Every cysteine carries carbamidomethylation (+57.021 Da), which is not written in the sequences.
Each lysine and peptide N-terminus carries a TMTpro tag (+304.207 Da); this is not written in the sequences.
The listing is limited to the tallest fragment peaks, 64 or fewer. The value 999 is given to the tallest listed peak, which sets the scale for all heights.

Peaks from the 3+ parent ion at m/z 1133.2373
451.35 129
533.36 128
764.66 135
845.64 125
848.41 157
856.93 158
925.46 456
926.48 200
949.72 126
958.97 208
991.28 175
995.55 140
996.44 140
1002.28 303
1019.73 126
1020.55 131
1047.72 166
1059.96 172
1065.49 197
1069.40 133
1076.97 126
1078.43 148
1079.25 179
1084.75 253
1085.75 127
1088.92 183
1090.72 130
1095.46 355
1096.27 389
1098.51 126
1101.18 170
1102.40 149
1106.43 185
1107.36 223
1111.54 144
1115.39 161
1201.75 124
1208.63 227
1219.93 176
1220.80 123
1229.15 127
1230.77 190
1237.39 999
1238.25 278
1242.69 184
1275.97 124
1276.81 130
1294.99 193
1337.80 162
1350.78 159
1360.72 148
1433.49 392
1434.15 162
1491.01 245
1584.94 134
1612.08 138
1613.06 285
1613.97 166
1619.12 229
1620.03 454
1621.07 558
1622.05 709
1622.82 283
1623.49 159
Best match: LDNYDAPDIANIAISNELFEEAFAIFR + a sodium ion in place of a proton (+21.982 Da) (site open), 40%; another sequence or form, 60%
Measured neutral mass: 3396.690 Da
Peak annotations:
451.35 129 n/a
533.36 128 b2
764.66 135 n/a
845.64 125 n/a
848.41 157 n/a
856.93 158 b13²⁺
925.46 456 b5
926.48 200 b5 isotope
949.72 126 n/a
958.97 208 n/a
991.28 175 n/a
995.55 140 n/a
996.44 140 n/a
1002.28 303 n/a
1019.73 126 n/a
1020.55 131 n/a
1047.72 166 n/a
1059.96 172 n/a
1065.49 197 n/a
1069.40 133 n/a
1076.97 126 n/a
1078.43 148 b17²⁺
1079.25 179 n/a
1084.75 253 y19²⁺
1085.75 127 n/a
1088.92 183 n/a
1090.72 130 n/a
1095.46 355 n/a
1096.27 389 n/a
1098.51 126 n/a
1101.18 170 n/a
1102.40 149 n/a
1106.43 185 n/a
1107.36 223 n/a
1111.54 144 y9-H2O
1115.39 161 n/a
1201.75 124 y21²⁺
1208.63 227 b19²⁺
1219.93 176 n/a
1220.80 123 n/a
1229.15 127 n/a
1230.77 190 b8
1237.39 999 y22²⁺
1238.25 278 n/a
1242.69 184 y10
1275.97 124 n/a
1276.81 130 n/a
1294.99 193 y23²⁺
1337.80 162 b21²⁺
1350.78 159 n/a
1360.72 148 n/a
1433.49 392 y25²⁺
1434.15 162 n/a
1491.01 245 y26²⁺
1584.94 134 n/a
1612.08 138 n/a
1613.06 285 n/a
1613.97 166 n/a
1619.12 229 n/a
1620.03 454 n/a
1621.07 558 n/a
1622.05 709 n/a
1622.82 283 n/a
1623.49 159 n/a

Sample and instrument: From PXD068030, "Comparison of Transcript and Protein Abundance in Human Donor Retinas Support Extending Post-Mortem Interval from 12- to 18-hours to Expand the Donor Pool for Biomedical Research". This sample is of Homo sapiens origin. The sample: material: retina (macular punch inferior to fovea); mixed in multiplex: post-mortem interval 12 h and 18 h, 7 donors; fraction: high pH fraction 31% acetonitrile. The digest was prepared with trypsin. MS instrument: Orbitrap Eclipse | fragmentation: CID. Expect fragment mass errors of up to 0.5 m/z.